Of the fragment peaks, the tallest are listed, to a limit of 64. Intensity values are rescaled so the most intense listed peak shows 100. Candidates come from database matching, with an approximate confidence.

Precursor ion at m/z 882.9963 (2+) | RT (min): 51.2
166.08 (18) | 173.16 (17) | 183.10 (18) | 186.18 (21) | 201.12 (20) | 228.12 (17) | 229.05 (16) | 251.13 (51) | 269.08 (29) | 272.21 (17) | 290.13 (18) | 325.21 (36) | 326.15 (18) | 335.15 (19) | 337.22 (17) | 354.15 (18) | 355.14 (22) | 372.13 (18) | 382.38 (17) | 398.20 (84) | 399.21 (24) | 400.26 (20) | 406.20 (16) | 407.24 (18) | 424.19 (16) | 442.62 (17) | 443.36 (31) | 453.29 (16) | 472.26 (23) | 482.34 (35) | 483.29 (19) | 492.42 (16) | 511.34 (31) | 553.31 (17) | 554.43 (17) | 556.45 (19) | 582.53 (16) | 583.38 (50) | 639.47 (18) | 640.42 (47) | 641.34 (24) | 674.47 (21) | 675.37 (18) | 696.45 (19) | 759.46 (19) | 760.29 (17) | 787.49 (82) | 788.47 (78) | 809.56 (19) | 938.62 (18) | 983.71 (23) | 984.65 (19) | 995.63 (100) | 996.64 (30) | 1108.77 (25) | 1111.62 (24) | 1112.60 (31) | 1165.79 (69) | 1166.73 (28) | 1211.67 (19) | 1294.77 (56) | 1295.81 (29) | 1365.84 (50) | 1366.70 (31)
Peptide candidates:
1. GGTALAEGIGELITPLPR	98%
Modifications: none | Formula: C78H133N21O25 | Calculated mass: 1763.9781 Da | Matched intensity: 35% | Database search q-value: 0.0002 | Order taken from the database: G1-L5, P15-L16, P17-R18
Peak identities: 269.08 b4-H2O; 272.21 y2; 400.26 b5; 453.29 b6-H2O; 482.34 y4; 583.38 y5; 696.45 y6; 809.56 y7; 938.62 y8; 995.63 y9; 996.64 y9 isotope; 1108.77 y10; 1165.79 y11; 1166.73 y11 isotope; 1294.77 y12; 1295.81 y12 isotope; 1365.84 y13; 1366.70 y13 isotope

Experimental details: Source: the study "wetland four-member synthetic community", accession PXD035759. Sample conditions: organism: Ruminiclostridium cellulolyticum + Desulfovibrio vulgaris + Methanospirillum hungatei + Methanosaeta concilii; strain: H10 + Hildenborough + JF-1 + GP6; material: cells (quad-culture cell pellet); medium: modified VM medium with 10 g/L cellulose. Protein cleavage by trypsin. MS instrument: LTQ Orbitrap Elite | fragmentation: HCD. Fragment tolerance: 0.5 m/z.